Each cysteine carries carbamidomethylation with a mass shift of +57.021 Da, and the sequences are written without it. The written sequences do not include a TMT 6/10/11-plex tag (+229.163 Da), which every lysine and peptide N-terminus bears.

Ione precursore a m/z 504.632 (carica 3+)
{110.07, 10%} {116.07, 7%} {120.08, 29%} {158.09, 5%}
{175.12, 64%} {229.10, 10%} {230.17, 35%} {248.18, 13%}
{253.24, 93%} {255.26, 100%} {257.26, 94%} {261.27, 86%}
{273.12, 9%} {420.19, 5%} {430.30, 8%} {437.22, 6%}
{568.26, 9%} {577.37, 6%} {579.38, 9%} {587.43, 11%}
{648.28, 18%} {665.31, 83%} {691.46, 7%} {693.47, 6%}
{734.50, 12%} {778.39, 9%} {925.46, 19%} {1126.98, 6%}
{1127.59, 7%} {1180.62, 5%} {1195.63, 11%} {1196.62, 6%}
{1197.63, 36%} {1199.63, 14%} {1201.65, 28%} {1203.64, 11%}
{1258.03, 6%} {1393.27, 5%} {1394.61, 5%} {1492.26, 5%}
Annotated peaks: 120.08 imm(F); 158.09 y1-NH3; 175.12 y1; 230.17 tag ion; 273.12 y2-NH3; 420.19 y3-NH3; 437.22 y3; 568.26 y4; 587.43 b1; 648.28 y5-NH3; 665.31 y5; 734.50 b2; 778.39 y6; 925.46 y7
Plausible peptides:
1) KFIPMFDR (prob. 0.99)
Mods: only the fixed ones
Intensity explained: 35%
Bonds covered: 6 of 7
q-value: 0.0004
Protein: 10 kDa heat shock protein, mitochondrial (MGAL_10B046844, A0A8B6GRZ3)

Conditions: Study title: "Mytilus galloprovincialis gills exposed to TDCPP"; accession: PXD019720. The sample derives from Mytilus galloprovincialis. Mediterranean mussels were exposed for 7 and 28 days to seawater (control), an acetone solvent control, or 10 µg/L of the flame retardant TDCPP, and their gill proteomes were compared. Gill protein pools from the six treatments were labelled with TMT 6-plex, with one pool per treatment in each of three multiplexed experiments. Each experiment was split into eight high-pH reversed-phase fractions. Sample conditions: run type: fraction series; material: gills; mixed conditions: control, solvent control (acetone) and TDCPP 10 µg/L at 7 and 28 days; extract: high pH reversed-phase peptide fraction; fraction: fraction 8. Proteolytic enzyme: trypsin. The spectra were recorded on LTQ Orbitrap Elite.